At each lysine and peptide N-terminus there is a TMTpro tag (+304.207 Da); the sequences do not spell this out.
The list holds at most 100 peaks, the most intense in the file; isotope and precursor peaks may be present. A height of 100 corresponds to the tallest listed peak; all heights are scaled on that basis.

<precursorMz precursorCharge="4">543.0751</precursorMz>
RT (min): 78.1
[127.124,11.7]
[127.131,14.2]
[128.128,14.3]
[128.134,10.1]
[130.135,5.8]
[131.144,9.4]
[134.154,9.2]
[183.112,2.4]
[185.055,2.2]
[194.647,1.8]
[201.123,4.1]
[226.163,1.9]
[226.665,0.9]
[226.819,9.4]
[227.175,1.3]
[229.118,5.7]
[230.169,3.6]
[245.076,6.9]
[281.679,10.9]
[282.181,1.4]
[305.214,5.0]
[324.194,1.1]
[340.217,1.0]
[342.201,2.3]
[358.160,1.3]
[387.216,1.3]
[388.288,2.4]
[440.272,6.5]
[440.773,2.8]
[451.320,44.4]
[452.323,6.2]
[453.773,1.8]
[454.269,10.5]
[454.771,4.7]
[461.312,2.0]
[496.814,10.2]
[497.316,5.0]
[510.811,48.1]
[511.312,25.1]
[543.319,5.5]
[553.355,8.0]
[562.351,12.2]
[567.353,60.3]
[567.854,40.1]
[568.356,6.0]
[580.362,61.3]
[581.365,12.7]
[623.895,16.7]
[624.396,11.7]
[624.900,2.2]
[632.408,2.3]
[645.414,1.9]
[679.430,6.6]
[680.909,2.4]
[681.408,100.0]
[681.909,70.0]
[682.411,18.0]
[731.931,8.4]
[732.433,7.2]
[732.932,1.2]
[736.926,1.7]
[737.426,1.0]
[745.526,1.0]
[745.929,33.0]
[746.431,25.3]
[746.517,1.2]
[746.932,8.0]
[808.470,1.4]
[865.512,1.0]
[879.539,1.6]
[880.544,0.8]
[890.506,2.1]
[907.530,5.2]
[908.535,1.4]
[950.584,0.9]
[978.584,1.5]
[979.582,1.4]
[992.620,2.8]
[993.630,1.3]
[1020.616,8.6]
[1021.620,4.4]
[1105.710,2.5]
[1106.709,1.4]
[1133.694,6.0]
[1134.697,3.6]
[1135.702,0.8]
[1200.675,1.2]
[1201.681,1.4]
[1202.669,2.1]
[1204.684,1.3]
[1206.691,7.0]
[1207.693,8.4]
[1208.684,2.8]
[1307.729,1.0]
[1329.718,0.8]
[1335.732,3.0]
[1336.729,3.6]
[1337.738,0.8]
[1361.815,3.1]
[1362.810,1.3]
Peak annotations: 451.320: y1, 226.163: y1²⁺, 580.362: y2, 679.430: y3, 340.217: y3²⁺, 461.312: b1, 808.470: b4, 907.530: b5, 454.269: b5²⁺, 1020.616: b6, 510.811: b6²⁺, 1133.694: b7, 567.353: b7²⁺, 623.895: b8²⁺, 1361.815: b9, 681.408: b9²⁺, 745.929: b10²⁺, 562.351: y2-H2O, 281.679: y2-H2O²⁺, 890.506: b5-NH3, 736.926: b10-H2O²⁺, 879.539: a5, 992.620: a6, 1105.710: a7, 201.123: internal LD-CO, 227.175: internal IL, 229.118: internal LD, 245.076: internal DE, 342.201: internal LLD, 358.160: internal LDE, 305.214: whole tag, 127.124: tag reporter, 127.131: tag reporter, 128.128: tag reporter, 128.134: tag reporter, 130.135: tag reporter, 131.144: tag reporter, 134.154: tag reporter, 226.665: y1²⁺+i, 282.181: y2-H2O²⁺+i, 452.323: y1+i, 454.771: b5²⁺+i, 511.312: b6²⁺+i, 567.854: b7²⁺+i, 568.356: b7²⁺+2i, 581.365: y2+i, 624.396: b8²⁺+i, 624.900: b8²⁺+2i, 681.909: b9²⁺+i, 682.411: b9²⁺+2i, 737.426: b10-H2O²⁺+i, 746.431: b10²⁺+i, 746.932: b10²⁺+2i, 880.544: a5+i, 908.535: b5+i, 993.630: a6+i, 1021.620: b6+i, 1106.709: a7+i, 1134.697: b7+i, 1135.702: b7+2i, 1362.810: b9+i
Top hit: RPYSVILLDEVEK
Conf.: 99%
Share of listed intensity explained: 86% | Bond coverage: 10 of 12 | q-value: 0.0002 | Stretches of unproven order: P2-S4

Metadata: For digestion, trypsin was used. Spectra were acquired on Orbitrap Fusion Lumos.